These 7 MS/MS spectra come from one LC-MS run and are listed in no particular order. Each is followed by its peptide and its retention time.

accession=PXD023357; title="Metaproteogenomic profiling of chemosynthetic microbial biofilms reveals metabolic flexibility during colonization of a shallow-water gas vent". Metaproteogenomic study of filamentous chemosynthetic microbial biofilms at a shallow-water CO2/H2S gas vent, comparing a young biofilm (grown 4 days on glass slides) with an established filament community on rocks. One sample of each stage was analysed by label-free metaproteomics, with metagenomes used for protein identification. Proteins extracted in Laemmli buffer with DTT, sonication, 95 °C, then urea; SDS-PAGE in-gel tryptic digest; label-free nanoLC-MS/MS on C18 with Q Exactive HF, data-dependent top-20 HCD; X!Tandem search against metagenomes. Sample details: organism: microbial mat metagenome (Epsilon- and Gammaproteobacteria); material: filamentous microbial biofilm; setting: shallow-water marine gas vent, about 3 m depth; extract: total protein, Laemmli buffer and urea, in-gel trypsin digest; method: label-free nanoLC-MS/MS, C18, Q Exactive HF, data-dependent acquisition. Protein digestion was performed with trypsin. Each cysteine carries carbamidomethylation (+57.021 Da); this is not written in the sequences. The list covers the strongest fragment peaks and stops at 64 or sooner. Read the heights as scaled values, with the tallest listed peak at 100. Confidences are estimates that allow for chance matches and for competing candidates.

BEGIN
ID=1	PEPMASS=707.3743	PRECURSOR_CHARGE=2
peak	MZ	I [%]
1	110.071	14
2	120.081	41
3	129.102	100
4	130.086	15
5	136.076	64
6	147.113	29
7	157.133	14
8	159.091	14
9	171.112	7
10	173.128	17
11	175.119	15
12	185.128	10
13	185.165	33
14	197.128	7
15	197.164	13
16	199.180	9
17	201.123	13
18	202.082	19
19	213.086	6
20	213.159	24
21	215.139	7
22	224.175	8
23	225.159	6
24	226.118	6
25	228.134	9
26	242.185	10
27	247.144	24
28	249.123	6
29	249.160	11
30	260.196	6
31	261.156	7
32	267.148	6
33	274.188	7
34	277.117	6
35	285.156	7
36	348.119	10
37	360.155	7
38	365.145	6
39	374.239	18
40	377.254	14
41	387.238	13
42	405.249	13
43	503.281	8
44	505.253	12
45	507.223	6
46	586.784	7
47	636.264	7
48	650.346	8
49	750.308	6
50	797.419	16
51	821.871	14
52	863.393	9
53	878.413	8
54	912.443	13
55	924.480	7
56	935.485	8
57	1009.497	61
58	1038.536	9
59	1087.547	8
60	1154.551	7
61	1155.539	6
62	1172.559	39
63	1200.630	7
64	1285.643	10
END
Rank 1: KIYPDFFENLK [near certain, 99%]
Fragment annotation:
- y1, 147.113
- y2, 260.196
- y3, 374.239
- y4, 503.281
- y5, 650.346
- y6, 797.419
- y7, 912.443
- y8, 1009.497
- y8^2, 505.253
- y9, 1172.559
- y9^2, 586.784
- y10, 1285.643
- b2, 242.185
- b3, 405.249
- b9, 1154.551
- y1-H2O, 129.102
- y1-NH3, 130.086
- y9-NH3, 1155.539
- b2-H2O, 224.175
- b2-NH3, 225.159
- b3-H2O, 387.238
- a3, 377.254
- int. PD, 213.086
- int. NL, 228.134
- int. FE-CO, 249.123
- int. FE, 277.117
- int. PDF, 360.155
- int. PDFF, 507.223
- int. PDFFE, 636.264
- int. PDFFEN, 750.308
- imm F, 120.081
- imm Y, 136.076
Retention time: 129.8 min

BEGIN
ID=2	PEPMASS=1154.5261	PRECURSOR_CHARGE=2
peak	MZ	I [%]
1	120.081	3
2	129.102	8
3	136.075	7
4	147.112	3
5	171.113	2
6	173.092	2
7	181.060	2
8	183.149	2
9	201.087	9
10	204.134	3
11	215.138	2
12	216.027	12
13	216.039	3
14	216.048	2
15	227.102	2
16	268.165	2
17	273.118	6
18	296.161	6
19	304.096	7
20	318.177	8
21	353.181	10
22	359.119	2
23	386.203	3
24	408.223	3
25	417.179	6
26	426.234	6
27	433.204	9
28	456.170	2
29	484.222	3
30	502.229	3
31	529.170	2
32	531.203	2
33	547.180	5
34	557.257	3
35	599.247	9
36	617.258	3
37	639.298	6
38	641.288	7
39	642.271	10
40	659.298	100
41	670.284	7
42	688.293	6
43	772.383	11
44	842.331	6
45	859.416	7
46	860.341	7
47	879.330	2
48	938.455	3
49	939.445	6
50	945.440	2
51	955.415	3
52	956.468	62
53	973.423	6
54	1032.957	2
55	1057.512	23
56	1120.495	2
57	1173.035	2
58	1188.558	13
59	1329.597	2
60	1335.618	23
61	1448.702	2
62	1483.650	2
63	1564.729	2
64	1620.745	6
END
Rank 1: EALGMDAGDIFMTP(ox)ALPEDNGK [near certain, 99%]
Fragment annotation:
- y1, 147.112
- y2, 204.134
- y3, 318.177
- y4, 433.204
- y6, 659.298
- y7, 772.383
- y9, 956.468
- y10, 1057.512
- y11, 1188.558
- y12, 1335.618
- y13, 1448.702
- y15, 1620.745
- b2, 201.087
- b5, 502.229
- b6, 617.258
- b7, 688.293
- b9, 860.341
- b10, 973.423
- b11, 1120.495
- y1-H2O, 129.102
- y6-H2O, 641.288
- y6-NH3, 642.271
- y9-H2O, 938.455
- y9-NH3, 939.445
- b3-H2O, 296.161
- b4-H2O, 353.181
- b5-H2O, 484.222
- b6-H2O, 599.247
- b7-H2O, 670.284
- b9-H2O, 842.331
- b10-H2O, 955.415
- a2, 173.092
- int. LG, 171.113
- int. PE, 227.102
- int. GMD, 304.096
- int. EDN, 359.119
- int. LGMD, 417.179
- int. PEDN, 456.170
- int. P(ox)ALPED, 639.298
- imm F, 120.081
Retention time: 140.9 min

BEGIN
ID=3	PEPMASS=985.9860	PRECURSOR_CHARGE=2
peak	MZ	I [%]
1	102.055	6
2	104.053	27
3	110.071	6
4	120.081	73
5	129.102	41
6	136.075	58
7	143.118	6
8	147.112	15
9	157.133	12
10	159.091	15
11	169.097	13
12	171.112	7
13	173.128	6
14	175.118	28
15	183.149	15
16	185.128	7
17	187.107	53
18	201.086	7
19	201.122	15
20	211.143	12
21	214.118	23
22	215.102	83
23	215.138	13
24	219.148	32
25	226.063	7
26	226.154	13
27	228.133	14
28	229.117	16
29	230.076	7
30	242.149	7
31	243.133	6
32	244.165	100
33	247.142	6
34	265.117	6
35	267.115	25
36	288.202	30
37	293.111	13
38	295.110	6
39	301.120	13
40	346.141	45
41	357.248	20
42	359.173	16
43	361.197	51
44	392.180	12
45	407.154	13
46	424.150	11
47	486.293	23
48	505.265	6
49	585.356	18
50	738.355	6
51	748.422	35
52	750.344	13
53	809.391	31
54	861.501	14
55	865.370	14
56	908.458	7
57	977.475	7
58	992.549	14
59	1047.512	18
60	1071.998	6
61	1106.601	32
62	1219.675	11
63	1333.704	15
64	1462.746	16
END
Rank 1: DVMYENLNMIYVEIPK [near certain, 99%]
Fragment annotation:
- y1, 147.112
- y2, 244.165
- y3, 357.248
- y4, 486.293
- y5, 585.356
- y6, 748.422
- y7, 861.501
- y8, 992.549
- y9, 1106.601
- y10, 1219.675
- y11, 1333.704
- y12, 1462.746
- b2, 215.102
- b3, 346.141
- b7, 865.370
- y1-H2O, 129.102
- y2-H2O, 226.154
- a2, 187.107
- prec-NH3^2, 977.475
- int. IP-CO, 183.149
- int. VE-CO, 201.122
- int. IP, 211.143
- int. EI-CO, 215.138
- int. NL, 228.133
- int. VE, 229.117
- int. EI, 243.133
- int. YE-CO, 265.117
- int. MY-CO, 267.115
- int. YE, 293.111
- int. MY, 295.110
- int. LNM, 359.173
- int. YVE, 392.180
- int. YEN, 407.154
- int. MYE, 424.150
- int. IYVE, 505.265
- imm E, 102.055
- imm M, 104.053
- imm Y, 136.075
Retention time: 148.9 min

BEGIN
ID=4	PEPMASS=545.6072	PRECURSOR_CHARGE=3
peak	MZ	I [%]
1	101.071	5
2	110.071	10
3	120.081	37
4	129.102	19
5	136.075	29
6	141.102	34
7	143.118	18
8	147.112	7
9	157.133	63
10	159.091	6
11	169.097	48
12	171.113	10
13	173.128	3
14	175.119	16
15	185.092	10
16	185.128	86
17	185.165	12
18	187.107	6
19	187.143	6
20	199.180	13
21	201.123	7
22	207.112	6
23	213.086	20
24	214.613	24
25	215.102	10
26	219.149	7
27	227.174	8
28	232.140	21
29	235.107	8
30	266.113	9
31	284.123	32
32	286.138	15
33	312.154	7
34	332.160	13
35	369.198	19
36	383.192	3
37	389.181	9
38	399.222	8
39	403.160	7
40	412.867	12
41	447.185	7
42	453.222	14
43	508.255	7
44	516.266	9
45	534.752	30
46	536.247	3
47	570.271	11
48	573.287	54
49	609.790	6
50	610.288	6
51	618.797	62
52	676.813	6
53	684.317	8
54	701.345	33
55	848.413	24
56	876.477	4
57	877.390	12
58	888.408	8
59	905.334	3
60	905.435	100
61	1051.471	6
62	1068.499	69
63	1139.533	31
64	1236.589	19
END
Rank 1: IAVDPAYGFQGFHGR [near certain, 99%]
Fragment annotation:
- y1, 175.119
- y2, 232.140
- y3, 369.198
- y4, 516.266
- y5, 573.287
- y6, 701.345
- y7, 848.413
- y8, 905.435
- y8^2, 453.222
- y9, 1068.499
- y9^2, 534.752
- y10, 1139.533
- y10^2, 570.271
- y11, 1236.589
- y11^2, 618.797
- b2, 185.128
- b4, 399.222
- y6-NH3, 684.317
- y8-NH3, 888.408
- y9-NH3, 1051.471
- y11-NH3^2, 610.288
- a2, 157.133
- int. PA-CO, 141.102
- int. AV-CO, 143.118
- int. PA, 169.097
- int. AV, 171.113
- int. DP-CO, 185.092
- int. VD-CO, 187.107
- int. AY-CO, 207.112
- int. DP, 213.086
- int. VD, 215.102
- int. AY, 235.107
- int. DPA, 284.123
- int. AVD, 286.138
- int. VDP, 312.154
- int. PAY, 332.160
- int. AVDP, 383.192
- int. PAYG, 389.181
- int. DPAY, 447.185
- int. PAYGF, 536.247
- imm Q, 101.071
- imm H, 110.071
- imm F, 120.081
- imm Y, 136.075
Retention time: 113.4 min

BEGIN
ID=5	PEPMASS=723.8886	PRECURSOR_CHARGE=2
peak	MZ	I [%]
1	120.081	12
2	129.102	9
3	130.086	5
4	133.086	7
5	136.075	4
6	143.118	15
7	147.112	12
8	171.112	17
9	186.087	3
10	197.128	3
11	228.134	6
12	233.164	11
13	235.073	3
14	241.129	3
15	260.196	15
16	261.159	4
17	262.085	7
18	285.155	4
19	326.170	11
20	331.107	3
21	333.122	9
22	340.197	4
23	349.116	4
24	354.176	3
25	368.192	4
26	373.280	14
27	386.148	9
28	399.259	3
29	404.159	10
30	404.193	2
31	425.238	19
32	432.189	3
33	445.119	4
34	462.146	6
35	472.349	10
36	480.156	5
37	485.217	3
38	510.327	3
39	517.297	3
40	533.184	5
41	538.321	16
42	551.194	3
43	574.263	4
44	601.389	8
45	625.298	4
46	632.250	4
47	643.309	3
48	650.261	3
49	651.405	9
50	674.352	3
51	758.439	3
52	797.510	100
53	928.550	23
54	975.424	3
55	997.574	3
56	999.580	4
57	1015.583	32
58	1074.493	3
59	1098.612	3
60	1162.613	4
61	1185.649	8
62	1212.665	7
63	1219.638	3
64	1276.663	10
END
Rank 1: VAGGM(ox)SMPVEVILK [near certain, 99%]
Fragment annotation:
- y1, 147.112
- y2, 260.196
- y3, 373.280
- y4, 472.349
- y5, 601.389
- y7, 797.510
- y7^2, 399.259
- y8, 928.550
- y9, 1015.583
- y10, 1162.613
- y11, 1219.638
- y12, 1276.663
- y13^2, 674.352
- b2, 171.112
- b3, 228.134
- b4, 285.155
- b5, 432.189
- b7, 650.261
- b10, 975.424
- b11, 1074.493
- y1-H2O, 129.102
- y1-NH3, 130.086
- y9-H2O, 997.574
- y10-CH4SO, 1098.612
- y12-CH4SO, 1212.665
- b5-CH4SO, 368.192
- b7-H2O, 632.250
- a2, 143.118
- a5, 404.193
- int. AGG, 186.087
- int. PV, 197.128
- int. M(ox)S, 235.073
- int. GGM(ox), 262.085
- int. PVE, 326.170
- int. AGGM(ox), 333.122
- int. GGM(ox)S, 349.116
- int. PVEV, 425.238
- int. PVEVI, 538.321
- int. PVEVIL, 651.405
Retention time: 127.8 min

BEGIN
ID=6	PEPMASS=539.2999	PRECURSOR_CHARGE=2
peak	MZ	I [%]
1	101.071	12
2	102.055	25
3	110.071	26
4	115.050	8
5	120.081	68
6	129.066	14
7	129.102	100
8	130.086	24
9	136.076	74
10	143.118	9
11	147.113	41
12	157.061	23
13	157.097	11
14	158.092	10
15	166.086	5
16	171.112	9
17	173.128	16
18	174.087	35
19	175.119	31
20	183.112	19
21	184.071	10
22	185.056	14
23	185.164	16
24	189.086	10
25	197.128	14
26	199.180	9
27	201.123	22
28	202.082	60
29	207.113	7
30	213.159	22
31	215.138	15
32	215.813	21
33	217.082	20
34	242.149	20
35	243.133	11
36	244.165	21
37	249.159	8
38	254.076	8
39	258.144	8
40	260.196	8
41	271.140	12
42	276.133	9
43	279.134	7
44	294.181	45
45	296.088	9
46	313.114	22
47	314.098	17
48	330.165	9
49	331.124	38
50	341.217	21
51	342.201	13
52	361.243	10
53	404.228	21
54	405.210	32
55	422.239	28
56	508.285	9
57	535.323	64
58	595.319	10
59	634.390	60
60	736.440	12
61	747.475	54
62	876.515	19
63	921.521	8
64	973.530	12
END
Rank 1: NSEIVIQFK [near certain, 99%]
Fragment annotation:
- y1, 147.113
- y2, 294.181
- y3, 422.239
- y4, 535.323
- y5, 634.390
- y6, 747.475
- y7, 876.515
- b2, 202.082
- b3, 331.124
- y1-H2O, 129.102
- y1-NH3, 130.086
- y3-H2O, 404.228
- y3-NH3, 405.210
- b2-H2O, 184.071
- b2-NH3, 185.056
- b3-H2O, 313.114
- b3-NH3, 314.098
- a2, 174.087
- int. IV-CO, 185.164
- int. SE-CO, 189.086
- int. IV, 213.159
- int. EI-CO, 215.138
- int. SE, 217.082
- int. IQ, 242.149
- int. EI, 243.133
- int. QF, 276.133
- int. SEI, 330.165
- int. VIQ, 341.217
- int. EIV, 342.201
- imm Q, 101.071
- imm E, 102.055
- imm F, 120.081
Retention time: 105.6 min

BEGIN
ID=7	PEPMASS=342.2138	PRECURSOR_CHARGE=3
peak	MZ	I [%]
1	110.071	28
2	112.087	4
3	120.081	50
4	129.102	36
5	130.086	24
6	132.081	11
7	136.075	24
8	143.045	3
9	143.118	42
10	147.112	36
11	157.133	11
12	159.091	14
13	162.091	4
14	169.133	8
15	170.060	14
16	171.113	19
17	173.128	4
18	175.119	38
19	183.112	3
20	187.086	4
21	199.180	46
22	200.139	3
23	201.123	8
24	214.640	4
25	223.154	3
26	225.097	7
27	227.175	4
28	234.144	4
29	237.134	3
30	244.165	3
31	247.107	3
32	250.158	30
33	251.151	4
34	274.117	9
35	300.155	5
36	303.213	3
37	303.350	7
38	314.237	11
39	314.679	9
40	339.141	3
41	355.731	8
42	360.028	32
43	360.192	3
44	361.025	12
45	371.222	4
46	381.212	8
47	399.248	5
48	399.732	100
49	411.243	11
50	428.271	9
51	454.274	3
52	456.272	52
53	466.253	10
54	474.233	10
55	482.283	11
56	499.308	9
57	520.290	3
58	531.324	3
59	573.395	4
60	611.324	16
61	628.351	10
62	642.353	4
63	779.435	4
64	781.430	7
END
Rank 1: LLGIEAPRR [near certain, 99%]
Fragment annotation:
- y1, 175.119
- y3, 428.271
- y3^2, 214.640
- y4, 499.308
- y4^2, 250.158
- y5, 628.351
- y5^2, 314.679
- y6^2, 371.222
- y7^2, 399.732
- y8^2, 456.272
- b2, 227.175
- y3-NH3, 411.243
- y4-NH3, 482.283
- y5-NH3, 611.324
- y7-NH3, 781.430
- a2, 199.180
- int. LG-CO, 143.118
- int. LG, 171.113
- int. GIE, 300.155
- imm R-NH3, 112.087
Retention time: 73.8 min